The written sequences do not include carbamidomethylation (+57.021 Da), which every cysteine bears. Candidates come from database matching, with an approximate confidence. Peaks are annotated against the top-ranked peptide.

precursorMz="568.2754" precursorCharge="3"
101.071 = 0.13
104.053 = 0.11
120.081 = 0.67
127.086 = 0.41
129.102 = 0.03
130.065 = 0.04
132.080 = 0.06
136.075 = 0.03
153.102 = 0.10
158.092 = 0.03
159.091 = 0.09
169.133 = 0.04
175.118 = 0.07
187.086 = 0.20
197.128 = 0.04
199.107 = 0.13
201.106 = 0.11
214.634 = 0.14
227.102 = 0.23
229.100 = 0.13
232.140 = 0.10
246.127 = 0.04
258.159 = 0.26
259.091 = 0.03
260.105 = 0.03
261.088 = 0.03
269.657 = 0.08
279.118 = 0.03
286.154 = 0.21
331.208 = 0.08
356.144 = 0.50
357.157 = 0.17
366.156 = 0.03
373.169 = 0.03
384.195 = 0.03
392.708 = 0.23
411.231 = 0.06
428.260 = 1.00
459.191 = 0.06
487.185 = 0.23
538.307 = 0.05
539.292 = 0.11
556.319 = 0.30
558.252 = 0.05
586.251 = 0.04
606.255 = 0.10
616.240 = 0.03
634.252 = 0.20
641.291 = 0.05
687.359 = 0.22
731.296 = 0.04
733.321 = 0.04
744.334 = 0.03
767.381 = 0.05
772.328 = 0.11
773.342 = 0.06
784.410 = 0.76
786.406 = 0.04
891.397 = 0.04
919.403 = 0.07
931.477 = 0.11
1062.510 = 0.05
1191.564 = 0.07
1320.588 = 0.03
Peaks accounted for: 101.071 (imm. Q), 104.053 (imm. M), 120.081 (imm. F), 158.092 (y1-NH3+), 159.091 (imm. W), 169.133 (internal-PV-CO), 175.118 (y1+), 197.128 (internal-PV), 199.107 (internal-PE-CO), 201.106 (internal-PM-CO), 214.634 (y4++), 227.102 (internal-PE), 229.100 (internal-PM), 232.140 (y2+), 258.159 (a2+), 259.091 (internal-EE), 260.105 (internal-MQ), 261.088 (internal-EM), 286.154 (b2+), 331.208 (y3+), 356.144 (internal-PEE), 357.157 (internal-PMQ), 384.195 (y7-NH3++), 392.708 (y7++), 411.231 (y4-NH3+), 428.260 (y4+), 487.185 (internal-PEEM), 539.292 (y5-NH3+), 556.319 (y5+), 634.252 (internal-PEEMF), 641.291 (b5+), 687.359 (y6+), 744.334 (a6+), 767.381 (y7-NH3+), 772.328 (b6+), 784.410 (y7+), 919.403 (b7+), 931.477 (y8+), 1062.510 (y9+), 1191.564 (y10+)
Sequences that fit:
1) VWPEEMFPMQPVGR: 0.99
Modifications: none; Formula: C78H115N19O20S2; Precursor error: +2.1 ppm; Intensity explained: 81%; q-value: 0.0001

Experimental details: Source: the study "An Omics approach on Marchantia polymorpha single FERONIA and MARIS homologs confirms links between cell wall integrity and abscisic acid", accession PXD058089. In terms of species, the sample is from Marchantia polymorpha. The sample: run type: fraction series; material: thallus with rhizoids; pooled conditions: Tak-1, Tak-2, Mpfer-1, Mpmri-1; extract: strong cation exchange fractionation; fraction: SCX fraction 7. Protein digestion was performed with trypsin. Measured on Q Exactive Plus (HCD).